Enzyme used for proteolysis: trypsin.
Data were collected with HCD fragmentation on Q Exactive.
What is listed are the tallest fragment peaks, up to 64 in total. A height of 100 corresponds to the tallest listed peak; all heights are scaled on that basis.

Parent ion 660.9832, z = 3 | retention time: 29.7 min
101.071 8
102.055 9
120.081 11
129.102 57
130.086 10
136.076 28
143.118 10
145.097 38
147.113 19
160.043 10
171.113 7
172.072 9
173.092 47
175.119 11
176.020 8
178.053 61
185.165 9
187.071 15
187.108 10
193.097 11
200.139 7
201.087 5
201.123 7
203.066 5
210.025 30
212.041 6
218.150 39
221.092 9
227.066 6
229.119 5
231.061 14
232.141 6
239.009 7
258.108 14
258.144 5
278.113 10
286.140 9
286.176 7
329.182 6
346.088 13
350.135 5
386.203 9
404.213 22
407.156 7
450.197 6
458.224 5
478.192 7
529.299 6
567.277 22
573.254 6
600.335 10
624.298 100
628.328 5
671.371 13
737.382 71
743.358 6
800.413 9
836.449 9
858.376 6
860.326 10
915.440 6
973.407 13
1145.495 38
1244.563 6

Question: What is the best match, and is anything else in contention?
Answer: {"TAIKDAAEDDDVIGYGEAK": "99%"}

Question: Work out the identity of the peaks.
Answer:
| m/z | ion |
|---|---|
| 102.06 | immonium E |
| 129.10 | y(1)-18 |
| 130.09 | y(1)-17 |
| 136.08 | immonium Y |
| 143.12 | int. IG-28 |
| 145.10 | a(2) |
| 147.11 | y(1) |
| 171.11 | int. IG |
| 173.09 | b(2) |
| 187.07 | int. DA |
| 193.10 | int. GY-28 |
| 200.14 | y(2)-18 |
| 201.09 | int. AE |
| 201.12 | y(2)-17 |
| 203.07 | int. DD-28 |
| 218.15 | y(2) |
| 221.09 | int. GY |
| 231.06 | int. DD |
| 258.11 | int. DAA |
| 278.11 | int. GYG |
| 286.18 | b(3) |
| 329.18 | y(3)-18 |
| 346.09 | int. DDD |
| 350.14 | int. YGE |
| 386.20 | y(4)-18 |
| 404.21 | y(4) |
| 407.16 | int. GYGE |
| 458.22 | b(9)^2+ |
| 529.30 | b(5) |
| 567.28 | y(5) |
| 573.25 | b(11)^2+ |
| 600.34 | b(6) |
| 624.30 | y(6) |
| 671.37 | b(7) |
| 737.38 | y(7) |
| 800.41 | b(8) |
| 836.45 | y(8) |
| 915.44 | b(9) |
| 1145.50 | b(11) |
| 1244.56 | b(12) |

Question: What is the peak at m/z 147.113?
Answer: m/z 147.113 represents y(1), namely the last residue (K), charge 1+.

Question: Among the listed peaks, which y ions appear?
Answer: y1, y2, y4, y5, y6, y7 and y8.

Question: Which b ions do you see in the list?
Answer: b2, b3, b5, b6, b7, b8, b9, b11 and b12.